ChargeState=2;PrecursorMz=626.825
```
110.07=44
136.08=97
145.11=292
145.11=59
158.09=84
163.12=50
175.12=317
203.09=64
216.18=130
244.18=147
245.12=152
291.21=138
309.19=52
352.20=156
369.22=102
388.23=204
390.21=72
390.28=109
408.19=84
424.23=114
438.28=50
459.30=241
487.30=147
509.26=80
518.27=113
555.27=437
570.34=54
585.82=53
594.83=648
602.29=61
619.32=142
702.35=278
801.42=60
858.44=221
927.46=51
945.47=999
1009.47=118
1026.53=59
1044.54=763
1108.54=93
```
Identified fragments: 145.11 -> cleaved tag | 158.09 -> y1-NH3 | 175.12 -> y1 | 216.18 -> a1 | 244.18 -> b1 | 245.12 -> y2-NH3 | 388.23 -> b3 | 390.21 -> y4 | 459.30 -> a4 | 487.30 -> b4 | 518.27 -> y5 | 570.34 -> b5-CH4SO | 594.83 -> p-CH4SO²⁺ | 602.29 -> y6-NH3 | 619.32 -> y6 | 702.35 -> y7-CH4SO | 801.42 -> y8-CH4SO | 858.44 -> y9-CH4SO | 945.47 -> y10-CH4SO | 1009.47 -> y10
Top candidate: [iTRAQ4plex]-VSGVM[Oxidation]TQGASR (confidence 99%)
Mods: an iTRAQ 4-plex tag on the N-terminus and oxidation on M5; Formula: C47[13C]3H89N16[15N]O18S; Explained intensity: 63%; Backbone bonds with an ion: 7 of 10; Precursor neutral mass: 1251.635 Da; Stretches of unproven order: S2-G3, G8-S10

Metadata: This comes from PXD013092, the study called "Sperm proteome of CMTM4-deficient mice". Sample: Mus musculus. Experimental condition: material: sperm; itraq mix: Cmtm4 knockout and wild type. Proteins were cut into peptides with trypsin. Spectra from Q Exactive.